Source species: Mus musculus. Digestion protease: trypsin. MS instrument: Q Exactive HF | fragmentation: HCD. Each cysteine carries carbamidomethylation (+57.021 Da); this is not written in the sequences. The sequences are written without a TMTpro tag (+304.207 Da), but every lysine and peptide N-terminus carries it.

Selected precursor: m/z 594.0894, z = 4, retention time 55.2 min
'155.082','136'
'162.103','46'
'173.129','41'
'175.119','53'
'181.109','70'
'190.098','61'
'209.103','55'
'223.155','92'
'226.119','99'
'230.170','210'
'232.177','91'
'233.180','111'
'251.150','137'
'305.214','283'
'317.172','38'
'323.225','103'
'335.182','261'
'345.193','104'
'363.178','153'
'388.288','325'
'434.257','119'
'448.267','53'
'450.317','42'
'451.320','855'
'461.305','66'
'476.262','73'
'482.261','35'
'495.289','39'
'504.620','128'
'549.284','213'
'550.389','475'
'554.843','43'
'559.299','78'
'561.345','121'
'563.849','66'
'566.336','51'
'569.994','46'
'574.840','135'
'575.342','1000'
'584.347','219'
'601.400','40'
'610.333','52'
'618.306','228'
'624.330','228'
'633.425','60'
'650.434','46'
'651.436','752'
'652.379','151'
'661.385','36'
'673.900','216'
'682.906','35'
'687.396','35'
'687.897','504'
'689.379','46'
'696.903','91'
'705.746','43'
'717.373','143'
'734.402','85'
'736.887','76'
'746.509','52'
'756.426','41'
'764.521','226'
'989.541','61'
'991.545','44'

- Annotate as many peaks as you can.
  - y1 +K, 451.320
- y2 +V, 550.389
- y3 +T, 651.436
- y4 +L, 764.521
- y8++, 563.849
- b1 +E, 434.257
- b2 +D, 549.284
- b5++ +S[Phospho]VK, 624.330
- b8++ +PGA, 736.887
- y3-H2O, 633.425
- y4-H2O, 746.509
- y8-H2O++, 554.843
- b3-H3PO4, 618.306
- b4-H3PO4, 717.373
- b5-H3PO4++, 575.342
- b7-H3PO4++, 652.379
- b8-H3PO4++, 687.897
- b9-H3PO4++, 756.426
- int. PG, 155.082
- int. AH-CO, 181.109
- int. AH, 209.103
- int. HL-CO, 223.155
- int. PGA, 226.119
- int. HL, 251.150
- int. PGAH, 363.178
- int. PGAHL, 476.262
- tag ion, 305.214

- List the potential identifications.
  EDS[Phospho]VKPGAHLTVK, very strong, 99%

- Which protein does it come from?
  Heterogeneous nuclear ribonucleoprotein A3 (Hnrnpa3, Q8BG05), residues 114 to 126 (not unique: other genes encoding it, 1).

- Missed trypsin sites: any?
  There are none.

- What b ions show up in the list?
  b1, b2, b5 and b8.